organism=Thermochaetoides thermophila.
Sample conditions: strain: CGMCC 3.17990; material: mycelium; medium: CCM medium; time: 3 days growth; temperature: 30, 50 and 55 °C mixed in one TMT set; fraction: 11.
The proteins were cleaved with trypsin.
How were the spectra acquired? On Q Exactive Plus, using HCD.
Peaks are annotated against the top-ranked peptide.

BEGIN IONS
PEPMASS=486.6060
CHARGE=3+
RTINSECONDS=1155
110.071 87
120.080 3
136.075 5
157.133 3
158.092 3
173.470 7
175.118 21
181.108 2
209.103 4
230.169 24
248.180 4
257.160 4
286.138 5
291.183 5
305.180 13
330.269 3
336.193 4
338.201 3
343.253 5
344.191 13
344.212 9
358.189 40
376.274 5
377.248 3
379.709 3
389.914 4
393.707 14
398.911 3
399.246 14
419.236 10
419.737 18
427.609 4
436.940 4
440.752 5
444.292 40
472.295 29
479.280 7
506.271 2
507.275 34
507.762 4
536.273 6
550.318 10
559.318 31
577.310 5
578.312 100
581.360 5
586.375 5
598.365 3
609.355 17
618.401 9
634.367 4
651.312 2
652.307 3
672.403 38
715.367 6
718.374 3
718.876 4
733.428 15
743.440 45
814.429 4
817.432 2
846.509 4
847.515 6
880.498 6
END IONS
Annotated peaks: 175.118 (y1), 444.292 (y4), 559.318 (y5), 672.403 (y6), 743.440 (y7), 880.498 (y8), 440.752 (y8(2+)), 344.212 (b1), 507.275 (b2), 578.312 (b3), 715.367 (b4), 358.189 (b4(2+)), 393.707 (b5(2+)), 507.762 (b7(2+)), 536.273 (b8(2+)), 158.092 (y1-17), 257.160 (y2-17), 479.280 (a2), 550.318 (a3), 181.108 (internal-AH-28), 209.103 (internal-AH), 286.138 (internal-IDG), 110.071 (imm. H), 136.075 (imm. Y), 230.169 (cleaved tag)
Candidates:
  (tmt)-NYAHAIDGLVR (secure, 99%)
Mods: a TMT 6/10/11-plex tag on the N-terminus; Monoisotopic mass: 1456.7990 Da; Matched intensity: 68%; Protein match: Putative mitochondrial dicarboxylate protein (CTHT_0016040, G0S255); Position in protein: 178-188
Further peaks fit a co-eluting peptide: (tmt)-LEHLDK(tmt)LE (3+, m/z 485.62): 472.295 (b2), 609.355 (b3), 618.401 (y3), 733.428 (y4), 846.509 (y5)